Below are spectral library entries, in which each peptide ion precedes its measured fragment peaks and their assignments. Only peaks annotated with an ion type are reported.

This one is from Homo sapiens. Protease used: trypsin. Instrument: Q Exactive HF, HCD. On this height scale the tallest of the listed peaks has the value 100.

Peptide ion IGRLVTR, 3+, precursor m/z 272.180
```text
	72.082/1 (V immonium)
	74.061/1 (T immonium)
	86.097/65 (L/I immonium)
	112.088/2 (R-NH3 immonium)
	158.093/2 (y1-NH3+)
	175.120/8 (y1+)
	259.141/1 (y2-NH3+)
	276.167/4 (y2+)
	314.201/2 (y5-NH3++)
	322.713/1 (y5++)
	342.217/2 (y6-H2O++)
	342.714/2 (y6-NH3++)
	351.225/100 (y6++)
	375.235/3 (y3+)
	426.282/2 (int. GRLV)
	488.320/5 (y4+)
```
Match confidence: secure

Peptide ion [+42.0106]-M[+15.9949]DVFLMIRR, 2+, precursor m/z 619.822
```text
	86.097/12 (L/I immonium)
	112.087/2 (R-NH3 immonium)
	120.081/3 (F immonium)
	175.119/13 (y1+)
	190.054/6 (b1+)
	241.081/2 (b2-CH4SO+)
	305.082/4 (b2+)
	340.150/4 (b3-CH4SO+)
	376.156/1 (a3+)
	404.149/2 (b3+)
	418.254/2 (y6++)
	427.280/1 (y3-NH3+)
	467.787/19 (y7++)
	487.220/2 (b4-CH4SO+)
	525.298/3 (y8++)
	551.219/1 (b4+)
	558.318/3 (y4-NH3+)
	575.346/2 (y4+)
	587.825/100 (precursor-CH4SO++)
	671.403/4 (y5-NH3+)
	688.426/2 (y5+)
	818.474/7 (y6-NH3+)
	835.502/3 (y6+)
	1000.534/3 (b8-CH4SO+)
	1032.564/2 (y8-NH3+)
```
Match confidence: secure